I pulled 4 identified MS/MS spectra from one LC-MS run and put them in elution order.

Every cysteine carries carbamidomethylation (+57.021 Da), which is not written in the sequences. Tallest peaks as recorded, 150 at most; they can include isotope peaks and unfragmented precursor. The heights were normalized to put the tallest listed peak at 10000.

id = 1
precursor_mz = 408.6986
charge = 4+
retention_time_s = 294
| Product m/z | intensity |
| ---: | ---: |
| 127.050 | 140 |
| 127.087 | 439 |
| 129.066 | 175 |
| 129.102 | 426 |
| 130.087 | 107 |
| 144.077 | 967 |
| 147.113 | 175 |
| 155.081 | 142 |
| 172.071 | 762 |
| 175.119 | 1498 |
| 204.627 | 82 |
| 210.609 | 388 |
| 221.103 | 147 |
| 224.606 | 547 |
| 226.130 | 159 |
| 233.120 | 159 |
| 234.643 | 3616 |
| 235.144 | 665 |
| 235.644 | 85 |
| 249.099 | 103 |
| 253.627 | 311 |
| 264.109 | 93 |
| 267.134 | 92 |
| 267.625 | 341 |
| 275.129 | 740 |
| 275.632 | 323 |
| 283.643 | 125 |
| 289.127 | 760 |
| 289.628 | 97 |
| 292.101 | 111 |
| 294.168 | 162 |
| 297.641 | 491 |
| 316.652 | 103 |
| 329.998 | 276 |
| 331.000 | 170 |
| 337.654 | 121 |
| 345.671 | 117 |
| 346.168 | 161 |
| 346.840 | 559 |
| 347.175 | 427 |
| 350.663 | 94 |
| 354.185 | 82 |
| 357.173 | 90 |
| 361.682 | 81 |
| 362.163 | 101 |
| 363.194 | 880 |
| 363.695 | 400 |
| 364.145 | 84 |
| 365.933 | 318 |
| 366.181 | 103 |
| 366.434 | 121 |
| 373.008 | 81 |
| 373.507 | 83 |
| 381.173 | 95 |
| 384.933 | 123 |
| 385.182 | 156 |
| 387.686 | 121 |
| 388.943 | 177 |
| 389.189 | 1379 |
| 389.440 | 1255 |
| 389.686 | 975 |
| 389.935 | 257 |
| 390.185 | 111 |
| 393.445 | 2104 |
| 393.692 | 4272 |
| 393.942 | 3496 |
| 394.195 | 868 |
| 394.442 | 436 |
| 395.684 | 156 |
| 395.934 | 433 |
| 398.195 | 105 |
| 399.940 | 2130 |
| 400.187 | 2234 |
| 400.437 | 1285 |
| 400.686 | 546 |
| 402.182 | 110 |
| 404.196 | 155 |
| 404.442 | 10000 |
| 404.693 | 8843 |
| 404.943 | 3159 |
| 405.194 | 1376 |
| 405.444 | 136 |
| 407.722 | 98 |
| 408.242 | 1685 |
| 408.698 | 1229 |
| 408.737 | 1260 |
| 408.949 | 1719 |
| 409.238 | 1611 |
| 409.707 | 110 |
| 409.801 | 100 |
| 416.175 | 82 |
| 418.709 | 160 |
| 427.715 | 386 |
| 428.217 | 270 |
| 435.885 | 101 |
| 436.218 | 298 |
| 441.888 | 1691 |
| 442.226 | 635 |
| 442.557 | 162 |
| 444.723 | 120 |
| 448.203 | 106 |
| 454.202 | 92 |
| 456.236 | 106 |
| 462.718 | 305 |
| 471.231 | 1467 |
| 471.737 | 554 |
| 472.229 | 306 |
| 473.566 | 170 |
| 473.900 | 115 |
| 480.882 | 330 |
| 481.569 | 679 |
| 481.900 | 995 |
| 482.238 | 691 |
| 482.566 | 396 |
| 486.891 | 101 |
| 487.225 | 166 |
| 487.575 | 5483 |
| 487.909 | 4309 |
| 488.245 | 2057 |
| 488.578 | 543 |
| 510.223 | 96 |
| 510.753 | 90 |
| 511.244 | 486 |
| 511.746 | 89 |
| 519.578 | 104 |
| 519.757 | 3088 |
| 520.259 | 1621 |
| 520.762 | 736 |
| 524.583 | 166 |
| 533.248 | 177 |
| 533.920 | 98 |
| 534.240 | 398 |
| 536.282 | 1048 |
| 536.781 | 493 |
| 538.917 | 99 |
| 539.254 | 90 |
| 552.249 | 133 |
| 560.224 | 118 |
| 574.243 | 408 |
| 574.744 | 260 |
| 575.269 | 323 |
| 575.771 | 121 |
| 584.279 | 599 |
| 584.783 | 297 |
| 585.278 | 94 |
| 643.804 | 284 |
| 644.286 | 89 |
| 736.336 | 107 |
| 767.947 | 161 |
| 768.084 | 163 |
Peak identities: 175.12 y1 +R; 234.64 y3++ +HR; 363.19 y5++ +QE; 427.72 y6++ +E; 471.23 y7++ +S; 519.76 y8++ +P; 346.84 y8+++; 584.28 y9++ +E; 441.89 y10+++ +R; 487.58 y11+++ +H; 365.93 y11++++; 172.07 b1 +[+43.0058]-Q; 233.12 b3++ +HR; 297.64 b4++ +E; 346.17 b5++ +P; 389.69 b6++ +S; 454.20 b7++ +E; 226.13 y3-NH3++; 354.19 y5-H2O++; 418.71 y6-H2O++; 462.72 y7-NH3++; 510.75 y8-H2O++; 511.24 y8-NH3++; 575.27 y9-H2O++; 292.10 b2-NH3; 448.20 b3-NH3; 224.61 b3-NH3++; 289.13 b4-NH3++; 337.65 b5-NH3++; 381.17 b6-NH3++; 574.24 b9-NH3++; 144.08 a1; 404.20 p-H2O++++; 404.44 p-NH3++++; 408.70 p++++; 294.17 int(HR); 520.26 int(HREP); 235.14 y3++ isotope; 235.64 y3++ 2nd isotope; 289.63 b4-NH3++ isotope; 347.18 y8+++ isotope; 363.70 y5++ isotope; 366.18 y11++++ isotope; 366.43 y11++++ 2nd isotope; 390.19 b6++ isotope; 404.69 p-NH3++++ isotope; 404.94 p-NH3++++ 2nd isotope; 405.19 p-NH3++++ 3rd isotope; 408.95 p++++ isotope; 428.22 y6++ isotope; 442.23 y10+++ isotope; 442.56 y10+++ 2nd isotope; 471.74 y7++ isotope; 487.91 y11+++ isotope; 488.25 y11+++ 2nd isotope; 488.58 y11+++ 3rd isotope; 511.75 y8-NH3++ isotope; 574.74 b9-NH3++ isotope; 575.77 y9-H2O++ isotope; 584.78 y9++ isotope
Top candidate: [+43.0058]-QHREPSEQEHRR (prob. 99%)

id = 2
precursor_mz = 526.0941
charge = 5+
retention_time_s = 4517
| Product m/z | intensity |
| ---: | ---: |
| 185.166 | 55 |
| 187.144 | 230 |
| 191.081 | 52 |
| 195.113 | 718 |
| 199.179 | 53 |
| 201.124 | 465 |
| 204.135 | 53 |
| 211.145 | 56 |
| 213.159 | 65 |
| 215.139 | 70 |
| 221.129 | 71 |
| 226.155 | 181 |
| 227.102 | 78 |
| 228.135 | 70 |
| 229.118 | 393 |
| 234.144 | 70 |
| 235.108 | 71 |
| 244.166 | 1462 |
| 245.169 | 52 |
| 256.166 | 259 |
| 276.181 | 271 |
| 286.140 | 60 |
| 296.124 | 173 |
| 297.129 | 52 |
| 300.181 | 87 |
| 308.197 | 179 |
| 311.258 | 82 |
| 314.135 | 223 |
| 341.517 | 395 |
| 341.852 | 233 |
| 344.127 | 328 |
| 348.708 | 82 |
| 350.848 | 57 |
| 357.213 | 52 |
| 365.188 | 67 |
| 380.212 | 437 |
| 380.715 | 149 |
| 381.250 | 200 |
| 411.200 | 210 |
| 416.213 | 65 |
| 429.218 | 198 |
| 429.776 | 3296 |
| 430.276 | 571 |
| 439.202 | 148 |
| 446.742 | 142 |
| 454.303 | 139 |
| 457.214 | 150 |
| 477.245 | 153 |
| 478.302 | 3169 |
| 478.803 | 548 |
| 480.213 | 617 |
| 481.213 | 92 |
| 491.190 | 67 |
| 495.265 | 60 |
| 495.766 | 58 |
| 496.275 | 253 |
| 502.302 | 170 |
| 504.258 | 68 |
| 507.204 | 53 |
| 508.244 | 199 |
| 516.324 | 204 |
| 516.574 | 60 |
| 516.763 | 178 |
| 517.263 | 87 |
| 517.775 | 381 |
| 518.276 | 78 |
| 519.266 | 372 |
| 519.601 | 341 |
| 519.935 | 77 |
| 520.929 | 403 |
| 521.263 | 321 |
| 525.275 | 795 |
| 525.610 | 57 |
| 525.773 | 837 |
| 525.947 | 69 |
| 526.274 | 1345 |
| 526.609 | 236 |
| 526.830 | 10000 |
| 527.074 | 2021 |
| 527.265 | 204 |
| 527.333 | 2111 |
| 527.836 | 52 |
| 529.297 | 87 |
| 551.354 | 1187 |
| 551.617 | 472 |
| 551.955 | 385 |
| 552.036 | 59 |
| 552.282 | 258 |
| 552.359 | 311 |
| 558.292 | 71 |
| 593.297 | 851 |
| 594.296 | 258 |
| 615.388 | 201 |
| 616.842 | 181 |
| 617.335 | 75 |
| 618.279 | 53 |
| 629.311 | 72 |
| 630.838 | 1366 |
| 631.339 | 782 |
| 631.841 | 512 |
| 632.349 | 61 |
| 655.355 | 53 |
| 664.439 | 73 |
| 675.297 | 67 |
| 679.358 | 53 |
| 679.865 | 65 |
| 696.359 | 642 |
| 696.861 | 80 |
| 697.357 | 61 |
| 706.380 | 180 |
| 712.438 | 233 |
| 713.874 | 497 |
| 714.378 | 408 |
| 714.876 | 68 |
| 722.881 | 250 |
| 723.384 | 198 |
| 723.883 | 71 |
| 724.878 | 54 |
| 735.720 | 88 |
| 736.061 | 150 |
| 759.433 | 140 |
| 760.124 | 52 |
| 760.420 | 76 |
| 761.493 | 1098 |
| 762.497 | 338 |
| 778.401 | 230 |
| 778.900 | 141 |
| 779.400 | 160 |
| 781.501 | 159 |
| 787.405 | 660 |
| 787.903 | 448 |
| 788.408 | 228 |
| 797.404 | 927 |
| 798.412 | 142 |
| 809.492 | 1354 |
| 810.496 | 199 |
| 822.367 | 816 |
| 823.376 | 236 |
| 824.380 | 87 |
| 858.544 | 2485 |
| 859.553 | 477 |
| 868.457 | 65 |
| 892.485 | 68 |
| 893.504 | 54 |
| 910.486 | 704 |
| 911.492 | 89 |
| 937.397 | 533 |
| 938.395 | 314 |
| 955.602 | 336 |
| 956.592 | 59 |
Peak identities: 244.17 y2 +PK; 454.30 y4 +PL; 551.35 y5 +P; 276.18 y5++; 664.44 y6 +L; 761.49 y7 +P; 381.25 y7++; 858.54 y8 +P; 429.78 y8++; 955.60 y9 +P; 478.30 y9++; 477.25 b9++; 350.85 b10+++ +P; 630.84 b12++ +PL; 679.36 b13++ +P; 722.88 b14++ +S; 787.41 b15++ +E; 226.16 y2-H2O; 516.76 b10-H2O++; 713.87 b14-H2O++; 778.40 b15-H2O++; 195.11 int(PP); 211.15 int(PL); 227.10 int(EP); 296.12 int(PSE-H2O); 308.20 int(PPL); 314.14 int(PSE); 502.30 int(PPPLP); 508.24 int(PSEPP); 615.39 int(PPLPPL); 245.17 y2 isotope; 297.13 int(PSE-H2O) isotope; 430.28 y8++ isotope; 478.80 y9++ isotope; 517.26 b10-H2O++ isotope; 631.34 b12++ isotope; 631.84 b12++ 2nd isotope; 632.35 b12++ 3rd isotope; 679.87 b13++ isotope; 714.38 b14-H2O++ isotope; 714.88 b14-H2O++ 2nd isotope; 723.38 b14++ isotope; 723.88 b14++ 2nd isotope; 762.50 y7 isotope; 778.90 b15-H2O++ isotope; 779.40 b15-H2O++ 2nd isotope; 787.90 b15++ isotope; 788.41 b15++ 2nd isotope; 859.55 y8 isotope
Top candidate: SGNTDKPRPPPLPSEPPPPLPPLPK at M+1 (prob. 90%)

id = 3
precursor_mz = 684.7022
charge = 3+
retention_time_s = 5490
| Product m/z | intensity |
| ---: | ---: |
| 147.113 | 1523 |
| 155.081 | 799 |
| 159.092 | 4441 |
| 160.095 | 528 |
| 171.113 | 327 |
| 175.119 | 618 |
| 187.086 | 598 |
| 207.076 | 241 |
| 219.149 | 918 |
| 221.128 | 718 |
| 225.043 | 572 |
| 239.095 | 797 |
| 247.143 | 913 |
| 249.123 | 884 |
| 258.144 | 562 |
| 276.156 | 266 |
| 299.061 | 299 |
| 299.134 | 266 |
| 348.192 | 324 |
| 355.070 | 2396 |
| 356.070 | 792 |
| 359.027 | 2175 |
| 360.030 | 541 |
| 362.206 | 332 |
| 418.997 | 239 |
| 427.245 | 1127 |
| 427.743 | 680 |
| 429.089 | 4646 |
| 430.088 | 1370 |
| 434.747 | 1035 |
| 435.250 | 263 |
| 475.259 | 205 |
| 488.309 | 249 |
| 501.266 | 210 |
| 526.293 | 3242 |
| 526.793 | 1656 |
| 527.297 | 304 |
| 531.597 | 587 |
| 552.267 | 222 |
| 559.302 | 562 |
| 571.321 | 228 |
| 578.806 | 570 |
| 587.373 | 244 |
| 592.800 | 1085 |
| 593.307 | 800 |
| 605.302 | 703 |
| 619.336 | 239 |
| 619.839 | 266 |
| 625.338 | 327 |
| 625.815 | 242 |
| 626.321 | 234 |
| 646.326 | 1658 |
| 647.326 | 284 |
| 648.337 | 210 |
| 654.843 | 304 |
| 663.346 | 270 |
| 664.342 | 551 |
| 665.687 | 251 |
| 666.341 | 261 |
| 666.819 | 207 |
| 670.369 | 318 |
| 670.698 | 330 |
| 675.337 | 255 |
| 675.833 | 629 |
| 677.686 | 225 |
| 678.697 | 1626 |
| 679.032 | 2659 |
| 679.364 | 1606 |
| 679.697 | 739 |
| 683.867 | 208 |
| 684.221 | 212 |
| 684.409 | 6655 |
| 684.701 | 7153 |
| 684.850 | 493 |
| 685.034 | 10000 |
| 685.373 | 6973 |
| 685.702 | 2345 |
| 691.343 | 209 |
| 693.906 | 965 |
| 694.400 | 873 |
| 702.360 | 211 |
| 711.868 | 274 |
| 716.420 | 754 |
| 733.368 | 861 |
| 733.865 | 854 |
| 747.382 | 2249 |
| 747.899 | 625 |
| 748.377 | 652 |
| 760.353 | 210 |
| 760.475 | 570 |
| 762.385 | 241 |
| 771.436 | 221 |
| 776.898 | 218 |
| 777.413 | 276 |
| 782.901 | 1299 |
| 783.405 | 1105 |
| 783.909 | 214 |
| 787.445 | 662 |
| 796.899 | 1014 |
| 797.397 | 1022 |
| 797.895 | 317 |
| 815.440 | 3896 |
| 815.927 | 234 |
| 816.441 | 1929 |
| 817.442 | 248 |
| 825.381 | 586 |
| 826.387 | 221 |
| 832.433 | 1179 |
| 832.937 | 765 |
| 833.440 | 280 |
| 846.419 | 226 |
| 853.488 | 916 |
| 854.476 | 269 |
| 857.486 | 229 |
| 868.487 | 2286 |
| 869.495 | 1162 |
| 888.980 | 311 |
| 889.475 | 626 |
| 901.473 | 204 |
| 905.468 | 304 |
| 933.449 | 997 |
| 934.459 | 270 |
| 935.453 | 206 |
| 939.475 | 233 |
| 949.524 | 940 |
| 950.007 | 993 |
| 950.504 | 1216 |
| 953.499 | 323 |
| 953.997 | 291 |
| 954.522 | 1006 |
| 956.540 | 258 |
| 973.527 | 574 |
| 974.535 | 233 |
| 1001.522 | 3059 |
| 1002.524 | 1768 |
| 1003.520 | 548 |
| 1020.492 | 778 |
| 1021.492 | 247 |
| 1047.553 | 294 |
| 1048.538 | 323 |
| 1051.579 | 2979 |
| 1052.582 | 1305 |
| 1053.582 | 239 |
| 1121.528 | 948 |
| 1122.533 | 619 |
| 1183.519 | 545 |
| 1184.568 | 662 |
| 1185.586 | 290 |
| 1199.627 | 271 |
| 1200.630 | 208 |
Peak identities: 147.11 y1 +K; 276.16 y2 +E; 488.31 y4 +VL; 587.37 y5 +V; 716.42 y6 +E; 853.49 y7 +H; 427.25 y7++; 954.52 y8 +T; 1051.58 y9 +P; 526.29 y9++; 619.34 y10++ +W; 207.08 b1 +[+43.0058]-Y; 605.30 b4 +LRE; 702.36 b5 +P; 815.44 b6 +L; 1001.52 b7 +W; 501.27 b7++; 1199.63 b9 +PT; 733.37 b11++ +HE; 782.90 b12++ +V; 832.43 b13++ +V; 888.98 b14++ +L; 953.50 b15++ +E; 258.14 y2-H2O; 787.45 a6; 973.53 a7; 678.70 p-H2O+++; 679.03 p-NH3+++; 684.70 p+++; 663.35 int(PTHEVV); 159.09 immonium W; 160.10 immonium W isotope; 427.74 y7++ isotope; 526.79 y9++ isotope; 527.30 y9++ 2nd isotope; 619.84 y10++ isotope; 679.36 p-NH3+++ isotope; 679.70 p-NH3+++ 2nd isotope; 685.03 p+++ isotope; 685.37 p+++ 2nd isotope; 685.70 p+++ 3rd isotope; 733.87 b11++ isotope; 783.41 b12++ isotope; 783.91 b12++ 2nd isotope; 816.44 b6 isotope; 817.44 b6 2nd isotope; 832.94 b13++ isotope; 833.44 b13++ 2nd isotope; 889.48 b14++ isotope; 954.00 b15++ isotope; 974.54 a7 isotope; 1002.52 b7 isotope; 1003.52 b7 2nd isotope; 1052.58 y9 isotope; 1053.58 y9 2nd isotope; 1200.63 b9 isotope
Top candidate: [+43.0058]-YLREPLWPTHEVVLEK (prob. 99%)

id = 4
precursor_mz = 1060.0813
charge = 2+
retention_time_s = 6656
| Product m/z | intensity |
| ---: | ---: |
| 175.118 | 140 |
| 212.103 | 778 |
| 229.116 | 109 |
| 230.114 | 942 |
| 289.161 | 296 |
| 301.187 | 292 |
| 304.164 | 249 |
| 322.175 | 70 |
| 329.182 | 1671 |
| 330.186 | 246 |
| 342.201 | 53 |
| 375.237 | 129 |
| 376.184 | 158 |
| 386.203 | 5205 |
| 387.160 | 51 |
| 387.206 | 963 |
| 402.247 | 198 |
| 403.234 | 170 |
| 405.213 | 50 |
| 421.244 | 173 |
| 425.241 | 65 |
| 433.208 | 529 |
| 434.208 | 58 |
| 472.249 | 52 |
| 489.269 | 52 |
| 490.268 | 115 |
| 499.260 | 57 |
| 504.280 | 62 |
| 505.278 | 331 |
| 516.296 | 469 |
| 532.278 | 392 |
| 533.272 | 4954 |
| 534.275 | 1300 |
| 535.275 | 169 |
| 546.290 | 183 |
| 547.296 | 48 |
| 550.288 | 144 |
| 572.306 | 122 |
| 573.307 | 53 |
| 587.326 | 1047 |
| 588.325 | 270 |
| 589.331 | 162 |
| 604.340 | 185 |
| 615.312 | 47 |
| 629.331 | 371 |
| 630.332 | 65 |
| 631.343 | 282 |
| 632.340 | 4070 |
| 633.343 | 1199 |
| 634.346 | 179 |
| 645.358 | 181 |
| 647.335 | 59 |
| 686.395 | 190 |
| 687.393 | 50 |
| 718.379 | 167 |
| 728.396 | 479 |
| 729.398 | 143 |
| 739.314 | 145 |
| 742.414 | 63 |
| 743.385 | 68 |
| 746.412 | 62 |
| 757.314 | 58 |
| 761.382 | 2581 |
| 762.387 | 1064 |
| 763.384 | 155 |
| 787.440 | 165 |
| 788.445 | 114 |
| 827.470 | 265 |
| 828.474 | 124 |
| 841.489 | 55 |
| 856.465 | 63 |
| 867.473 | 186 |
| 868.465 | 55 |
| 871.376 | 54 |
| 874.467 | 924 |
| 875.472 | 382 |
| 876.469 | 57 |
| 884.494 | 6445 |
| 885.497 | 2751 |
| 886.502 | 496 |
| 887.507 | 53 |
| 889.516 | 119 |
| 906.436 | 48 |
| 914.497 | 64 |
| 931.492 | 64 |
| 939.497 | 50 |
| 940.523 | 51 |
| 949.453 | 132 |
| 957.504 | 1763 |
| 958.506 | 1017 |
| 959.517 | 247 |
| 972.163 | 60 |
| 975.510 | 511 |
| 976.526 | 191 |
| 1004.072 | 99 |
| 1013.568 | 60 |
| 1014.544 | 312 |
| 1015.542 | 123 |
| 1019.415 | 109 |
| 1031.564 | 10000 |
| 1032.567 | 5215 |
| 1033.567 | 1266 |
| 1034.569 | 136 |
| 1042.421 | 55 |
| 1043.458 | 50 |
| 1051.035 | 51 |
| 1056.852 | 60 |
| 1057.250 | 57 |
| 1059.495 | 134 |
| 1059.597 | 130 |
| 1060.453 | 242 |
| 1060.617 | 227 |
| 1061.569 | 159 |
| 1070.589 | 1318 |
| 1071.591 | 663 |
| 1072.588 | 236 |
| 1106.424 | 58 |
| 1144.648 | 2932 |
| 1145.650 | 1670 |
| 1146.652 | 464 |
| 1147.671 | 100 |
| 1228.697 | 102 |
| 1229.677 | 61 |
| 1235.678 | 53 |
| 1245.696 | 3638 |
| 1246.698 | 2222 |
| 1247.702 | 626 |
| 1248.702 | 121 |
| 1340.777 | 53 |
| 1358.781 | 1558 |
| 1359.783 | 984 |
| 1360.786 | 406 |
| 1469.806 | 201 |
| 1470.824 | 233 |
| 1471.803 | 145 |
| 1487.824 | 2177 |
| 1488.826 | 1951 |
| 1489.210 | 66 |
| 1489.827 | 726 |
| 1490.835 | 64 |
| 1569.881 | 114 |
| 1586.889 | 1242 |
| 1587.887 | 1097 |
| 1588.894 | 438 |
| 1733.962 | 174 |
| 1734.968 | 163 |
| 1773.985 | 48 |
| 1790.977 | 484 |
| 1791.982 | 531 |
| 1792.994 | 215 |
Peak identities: 175.12 y1 +R; 289.16 y2 +N; 402.25 y3 +L; 587.33 y5 +AN; 686.40 y6 +V; 787.44 y7 +T; 884.49 y8 +P; 1031.56 y9 +F; 1144.65 y10 +I; 1245.70 y11 +T; 1358.78 y12 +L; 1487.82 y13 +E; 1586.89 y14 +V; 1733.96 y15 +F; 1790.98 y16 +G; 230.11 b2 +[+43.0058]-SV; 329.18 b3 +V; 386.20 b4 +G; 533.27 b5 +F; 632.34 b6 +V; 761.38 b7 +E; 874.47 b8 +L; 975.51 b9 +T; 1235.68 b11 +IF; 499.26 y4-NH3; 1014.54 y9-NH3; 1340.78 y12-H2O; 1469.81 y13-H2O; 212.10 b2-H2O; 957.50 b9-H2O; 1070.59 b10-H2O; 301.19 a3; 505.28 a5; 229.12 int(VE); 304.16 int(VGF); 342.20 int(VEL); 376.18 int(FVE); 403.23 int(VVGF); 433.21 int(GFVE); 489.27 int(FVEL); 330.19 b3 isotope; 387.21 b4 isotope; 434.21 int(GFVE) isotope; 534.28 b5 isotope; 535.28 b5 2nd isotope; 588.33 y5 isotope; 589.33 y5 2nd isotope; 633.34 b6 isotope; 634.35 b6 2nd isotope; 687.39 y6 isotope; 762.39 b7 isotope; 763.38 b7 2nd isotope; 788.45 y7 isotope; 875.47 b8 isotope; 876.47 b8 2nd isotope; 885.50 y8 isotope; 886.50 y8 2nd isotope; 887.51 y8 3rd isotope; 958.51 b9-H2O isotope; 959.52 b9-H2O 2nd isotope; 1015.54 y9-NH3 isotope; 1032.57 y9 isotope; 1033.57 y9 2nd isotope; 1034.57 y9 3rd isotope; 1071.59 b10-H2O isotope; 1072.59 b10-H2O 2nd isotope; 1145.65 y10 isotope; 1146.65 y10 2nd isotope; 1246.70 y11 isotope; 1247.70 y11 2nd isotope; 1248.70 y11 3rd isotope; 1359.78 y12 isotope; 1360.79 y12 2nd isotope; 1488.83 y13 isotope; 1489.83 y13 2nd isotope; 1490.84 y13 3rd isotope; 1587.89 y14 isotope; 1588.89 y14 2nd isotope; 1734.97 y15 isotope; 1791.98 y16 isotope; 1792.99 y16 2nd isotope
Top candidate: [+43.0058]-SVVGFVELTIFPTVANLNR (prob. 99%)

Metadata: Sample: Homo sapiens. The sample: strain: U2OS; treatment: untreated; time: 0 h; extract: His10-SUMO-2 conjugate purification (denaturing). Proteins were cut into peptides with trypsin. MS2 fragmentation method: HCD.